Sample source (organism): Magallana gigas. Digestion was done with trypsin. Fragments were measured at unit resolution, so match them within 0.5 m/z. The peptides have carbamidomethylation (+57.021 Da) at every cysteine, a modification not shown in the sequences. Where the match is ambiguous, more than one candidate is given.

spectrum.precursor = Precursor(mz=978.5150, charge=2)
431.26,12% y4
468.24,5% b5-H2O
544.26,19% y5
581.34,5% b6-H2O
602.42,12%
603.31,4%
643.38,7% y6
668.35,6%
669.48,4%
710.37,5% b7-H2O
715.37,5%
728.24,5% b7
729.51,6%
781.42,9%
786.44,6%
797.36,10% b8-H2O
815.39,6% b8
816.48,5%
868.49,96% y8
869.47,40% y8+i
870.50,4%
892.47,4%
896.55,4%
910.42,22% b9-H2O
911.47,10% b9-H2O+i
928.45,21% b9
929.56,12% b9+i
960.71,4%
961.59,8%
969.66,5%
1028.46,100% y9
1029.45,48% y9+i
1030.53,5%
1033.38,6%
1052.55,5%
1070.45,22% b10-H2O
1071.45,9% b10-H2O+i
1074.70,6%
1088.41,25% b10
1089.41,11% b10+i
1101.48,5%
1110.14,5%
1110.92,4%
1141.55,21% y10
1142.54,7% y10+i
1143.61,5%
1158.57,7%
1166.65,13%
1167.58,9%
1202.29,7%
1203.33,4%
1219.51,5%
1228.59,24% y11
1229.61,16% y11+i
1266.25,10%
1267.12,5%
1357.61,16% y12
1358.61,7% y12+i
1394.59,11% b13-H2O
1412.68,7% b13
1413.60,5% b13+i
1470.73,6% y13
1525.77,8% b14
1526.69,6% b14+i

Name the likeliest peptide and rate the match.
LTAAELESLCPQVINAAR (prob. 0.99)